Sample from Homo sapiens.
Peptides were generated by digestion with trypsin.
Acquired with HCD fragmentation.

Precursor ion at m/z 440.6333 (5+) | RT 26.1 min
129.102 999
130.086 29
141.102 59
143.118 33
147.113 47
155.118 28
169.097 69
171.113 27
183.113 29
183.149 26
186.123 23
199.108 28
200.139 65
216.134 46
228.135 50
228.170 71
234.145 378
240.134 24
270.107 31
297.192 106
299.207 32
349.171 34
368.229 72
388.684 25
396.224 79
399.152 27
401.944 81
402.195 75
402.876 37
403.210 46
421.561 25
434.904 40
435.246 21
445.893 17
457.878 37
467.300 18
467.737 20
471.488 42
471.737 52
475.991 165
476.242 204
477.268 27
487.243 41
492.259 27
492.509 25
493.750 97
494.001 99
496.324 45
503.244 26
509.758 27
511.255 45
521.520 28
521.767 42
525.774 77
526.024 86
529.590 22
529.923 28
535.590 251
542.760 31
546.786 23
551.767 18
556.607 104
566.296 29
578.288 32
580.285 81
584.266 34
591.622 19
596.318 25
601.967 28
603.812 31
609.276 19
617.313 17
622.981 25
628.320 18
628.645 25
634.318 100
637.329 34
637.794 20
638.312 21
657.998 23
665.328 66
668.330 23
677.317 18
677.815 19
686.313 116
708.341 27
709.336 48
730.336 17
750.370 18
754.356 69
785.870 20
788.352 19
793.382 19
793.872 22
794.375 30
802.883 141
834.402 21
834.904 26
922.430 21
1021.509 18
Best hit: VKAPAKPGDEGKVEQGMKDSK
Probability: 99%
Calculated mass: 2198.1365 Da
Mass error: -2.9 ppm
Intensity explained: 53%
Protein's organism: Homo sapiens
Peak labels:
y(1)-18: 129.102
y(2): 234.145
y(15)^3+: 535.590
y(15)^2+: 802.883
internal-KAP: 297.192
y(18)^3+: 634.318
internal-KAPA: 368.229
b(2): 228.170
y(14)^2+: 754.356
y(6): 665.328
b(3)-18^2+: 141.102
y(1): 147.113
y(11)^3+ isotope: 403.210
y(2)-18: 216.134
y(9)^2+: 511.255
y(11)^3+: 402.876
y(3): 349.171
internal-PGDEGK: 584.266
b(3): 299.207
y(16)^3+: 578.288
internal-PGD: 270.107
y(11)^2+: 603.812
y(15)-17^2+: 794.375
y(1)-17: 130.086
y(10)-18^2+: 566.296
y(17)^3+: 601.967
internal-PGDE: 399.152
y(4): 477.268
y(14)^3+: 503.244
y(7)-17^2+: 388.684
internal-APA: 240.134
y(12)^2+: 668.330
y(19)^3+: 657.998
y(15)-18^2+: 793.872
y(8): 922.430
y(7): 793.382
b(5): 467.300
y(12)^3+: 445.893